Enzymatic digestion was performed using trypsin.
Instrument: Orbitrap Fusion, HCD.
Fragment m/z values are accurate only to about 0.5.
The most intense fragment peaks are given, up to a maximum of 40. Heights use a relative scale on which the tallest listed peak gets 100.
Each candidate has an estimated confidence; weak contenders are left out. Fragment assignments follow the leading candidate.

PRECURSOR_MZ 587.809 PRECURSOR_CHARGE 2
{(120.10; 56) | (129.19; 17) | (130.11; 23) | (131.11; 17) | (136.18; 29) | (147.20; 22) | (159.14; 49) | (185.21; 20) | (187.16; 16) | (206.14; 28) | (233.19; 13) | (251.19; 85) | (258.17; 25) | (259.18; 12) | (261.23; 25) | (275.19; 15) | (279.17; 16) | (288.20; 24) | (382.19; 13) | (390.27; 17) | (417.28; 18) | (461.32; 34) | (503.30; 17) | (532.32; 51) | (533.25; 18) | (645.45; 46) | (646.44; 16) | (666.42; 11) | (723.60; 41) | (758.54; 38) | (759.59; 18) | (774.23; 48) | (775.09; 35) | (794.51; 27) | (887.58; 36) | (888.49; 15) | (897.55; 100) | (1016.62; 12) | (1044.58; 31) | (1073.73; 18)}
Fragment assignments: y1 +K = 147.20, y2 +Q = 275.19, y3 +W = 461.32, y4 +A = 532.32, y5 +L = 645.45, y6 +L = 758.54, y7 +E = 887.58, y8 +E = 1016.62, y9 +G = 1073.73, b3 +TGE = 288.20, b4 +E = 417.28, y1-H2O = 129.19, y1-NH3 = 130.11, y2-NH3 = 258.17, y4 13C = 533.25, y5 13C = 646.44, y6 13C = 759.59, y7 13C = 888.49
Candidates, best first:
- TGEELLAWQK	0.99
Calculated monoisotopic mass: 1173.6030 Da; Explained intensity: 39%; Cleavages seen: 9 of 9; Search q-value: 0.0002; Precursor neutral mass: 1173.603 Da